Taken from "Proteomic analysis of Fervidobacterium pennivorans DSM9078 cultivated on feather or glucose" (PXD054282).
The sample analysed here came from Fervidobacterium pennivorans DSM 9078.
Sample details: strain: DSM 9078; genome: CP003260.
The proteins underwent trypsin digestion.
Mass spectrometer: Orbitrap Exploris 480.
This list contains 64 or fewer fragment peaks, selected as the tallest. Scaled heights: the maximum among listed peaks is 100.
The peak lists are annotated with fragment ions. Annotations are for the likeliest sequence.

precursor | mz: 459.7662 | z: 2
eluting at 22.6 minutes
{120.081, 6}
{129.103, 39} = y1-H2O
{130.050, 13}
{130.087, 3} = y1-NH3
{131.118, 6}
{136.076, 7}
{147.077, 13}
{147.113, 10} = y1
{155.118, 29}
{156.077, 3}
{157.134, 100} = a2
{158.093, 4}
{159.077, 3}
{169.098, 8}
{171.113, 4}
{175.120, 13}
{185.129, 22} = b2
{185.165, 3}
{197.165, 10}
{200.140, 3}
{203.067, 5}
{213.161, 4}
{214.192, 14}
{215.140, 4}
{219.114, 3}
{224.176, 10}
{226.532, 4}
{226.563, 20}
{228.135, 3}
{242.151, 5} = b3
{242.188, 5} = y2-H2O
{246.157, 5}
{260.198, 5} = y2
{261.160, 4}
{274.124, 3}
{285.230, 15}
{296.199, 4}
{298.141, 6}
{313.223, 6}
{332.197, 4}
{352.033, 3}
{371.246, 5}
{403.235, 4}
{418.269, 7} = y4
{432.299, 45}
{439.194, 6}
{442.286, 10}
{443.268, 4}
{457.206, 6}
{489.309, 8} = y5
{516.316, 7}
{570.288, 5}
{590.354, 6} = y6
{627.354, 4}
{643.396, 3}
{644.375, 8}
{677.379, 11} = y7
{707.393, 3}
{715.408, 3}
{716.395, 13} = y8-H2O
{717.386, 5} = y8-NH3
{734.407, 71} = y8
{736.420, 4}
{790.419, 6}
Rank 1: ALGSTAGTIK - 0.99
Monoisotopic mass: 917.5182 Da; Mass error: -0.4 ppm; Explained intensity: 46%; Backbone bonds with an ion: 7 of 9; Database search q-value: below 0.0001; Organism: Fervidobacterium pennivorans; Precursor neutral mass: 917.518 Da; Specificity: one end was not made by the enzyme